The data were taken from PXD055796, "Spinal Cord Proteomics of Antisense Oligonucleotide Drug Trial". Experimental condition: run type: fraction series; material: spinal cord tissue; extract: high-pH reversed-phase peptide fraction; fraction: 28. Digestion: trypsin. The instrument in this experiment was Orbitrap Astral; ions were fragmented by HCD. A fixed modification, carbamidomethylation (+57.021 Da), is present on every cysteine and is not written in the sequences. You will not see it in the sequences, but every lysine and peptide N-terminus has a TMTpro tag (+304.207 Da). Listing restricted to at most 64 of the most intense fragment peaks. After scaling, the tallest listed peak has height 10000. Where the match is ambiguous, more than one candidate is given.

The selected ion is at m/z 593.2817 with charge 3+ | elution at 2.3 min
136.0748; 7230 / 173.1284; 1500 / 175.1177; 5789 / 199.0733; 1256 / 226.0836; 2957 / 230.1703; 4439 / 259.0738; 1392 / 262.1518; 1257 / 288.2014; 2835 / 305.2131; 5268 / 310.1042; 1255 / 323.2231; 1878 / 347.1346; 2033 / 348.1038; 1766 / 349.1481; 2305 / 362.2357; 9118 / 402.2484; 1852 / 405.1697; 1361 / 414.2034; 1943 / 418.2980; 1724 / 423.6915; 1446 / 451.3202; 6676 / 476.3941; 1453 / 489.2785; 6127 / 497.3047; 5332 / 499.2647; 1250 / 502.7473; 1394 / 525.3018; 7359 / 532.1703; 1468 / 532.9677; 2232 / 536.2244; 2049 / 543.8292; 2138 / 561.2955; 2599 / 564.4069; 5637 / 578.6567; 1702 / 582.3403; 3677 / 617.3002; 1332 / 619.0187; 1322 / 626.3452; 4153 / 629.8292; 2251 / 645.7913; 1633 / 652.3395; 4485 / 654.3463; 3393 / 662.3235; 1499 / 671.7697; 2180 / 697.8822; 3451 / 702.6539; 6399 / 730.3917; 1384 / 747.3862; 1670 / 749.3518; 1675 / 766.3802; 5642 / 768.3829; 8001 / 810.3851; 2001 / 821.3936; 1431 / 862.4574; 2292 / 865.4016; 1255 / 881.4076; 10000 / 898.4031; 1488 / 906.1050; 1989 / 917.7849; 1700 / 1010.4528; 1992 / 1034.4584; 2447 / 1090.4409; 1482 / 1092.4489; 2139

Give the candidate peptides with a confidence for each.
GYENEDNYSNIR
Probability: 99%

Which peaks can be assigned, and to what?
{"y7": 881.4076, "b1": 362.2357, "b4": 768.3829, "b2": 525.3018, "Y immonium": 136.0748, "y4": 489.2785, "y1": 175.1177, "y6": 766.3802, "a2": 497.3047, "tag ion": 305.2131, "y5": 652.3395, "a3": 626.3452, "b3": 654.3463, "y2": 288.2014, "y8": 1010.4528, "y3": 402.2484, "y6-NH3": 749.3518}

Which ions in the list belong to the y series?
y1, y2, y3, y4, y5, y6, y7 and y8.